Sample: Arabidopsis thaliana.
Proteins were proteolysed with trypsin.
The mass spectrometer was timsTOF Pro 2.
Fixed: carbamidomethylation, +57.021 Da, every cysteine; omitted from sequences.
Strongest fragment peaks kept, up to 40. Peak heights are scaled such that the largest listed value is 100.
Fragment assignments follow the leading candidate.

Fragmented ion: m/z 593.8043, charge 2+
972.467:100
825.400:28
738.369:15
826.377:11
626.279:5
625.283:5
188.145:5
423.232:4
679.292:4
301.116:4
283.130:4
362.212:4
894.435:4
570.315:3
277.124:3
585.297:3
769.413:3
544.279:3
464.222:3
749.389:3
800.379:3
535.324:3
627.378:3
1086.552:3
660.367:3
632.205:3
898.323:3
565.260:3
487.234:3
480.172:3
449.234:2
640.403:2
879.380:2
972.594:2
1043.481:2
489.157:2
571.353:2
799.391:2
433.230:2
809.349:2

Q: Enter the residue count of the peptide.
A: Residues: 10.

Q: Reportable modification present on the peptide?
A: The answer is no.

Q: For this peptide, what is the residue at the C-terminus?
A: Lysine (K).

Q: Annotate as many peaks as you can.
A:
m/z 362.212: b3
m/z 449.234: b4
m/z 585.297: prec-17^2+
m/z 625.283: y5
m/z 738.369: y6
m/z 825.400: y7
m/z 972.467: y8

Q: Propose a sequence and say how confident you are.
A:
  TLFSLDSFEK: secure

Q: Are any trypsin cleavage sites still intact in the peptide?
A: None were missed.

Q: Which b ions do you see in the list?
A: b3 and b4.